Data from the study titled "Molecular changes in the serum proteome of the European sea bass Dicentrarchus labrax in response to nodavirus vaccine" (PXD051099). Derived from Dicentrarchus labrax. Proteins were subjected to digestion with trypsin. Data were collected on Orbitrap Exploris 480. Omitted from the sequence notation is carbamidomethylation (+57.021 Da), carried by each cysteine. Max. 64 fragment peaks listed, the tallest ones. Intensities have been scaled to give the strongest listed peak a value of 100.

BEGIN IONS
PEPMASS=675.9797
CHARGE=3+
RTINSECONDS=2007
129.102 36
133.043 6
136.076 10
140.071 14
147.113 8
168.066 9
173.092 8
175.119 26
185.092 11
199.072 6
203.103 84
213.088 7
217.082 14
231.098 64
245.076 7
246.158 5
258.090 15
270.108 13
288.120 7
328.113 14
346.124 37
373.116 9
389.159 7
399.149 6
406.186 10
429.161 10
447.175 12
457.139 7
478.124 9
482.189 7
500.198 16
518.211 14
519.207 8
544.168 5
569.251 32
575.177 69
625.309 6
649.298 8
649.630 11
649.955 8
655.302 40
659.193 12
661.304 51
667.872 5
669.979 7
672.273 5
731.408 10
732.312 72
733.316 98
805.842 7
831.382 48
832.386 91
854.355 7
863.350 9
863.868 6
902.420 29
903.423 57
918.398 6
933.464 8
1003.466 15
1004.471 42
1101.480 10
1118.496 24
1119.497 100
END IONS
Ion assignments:
175.119,y1 +R
731.408,y6
933.464,y8 +SD
129.102,b2 2+ +KK
669.979,precursor-H2O 3+
133.043,Imm-C(cam)
Candidates, best first:
1. KKDTPLPCDSDENISIR with a calcium ion in place of two protons (+37.947 Da); the site is not settled (about even)
Observed mass: 2024.917 Da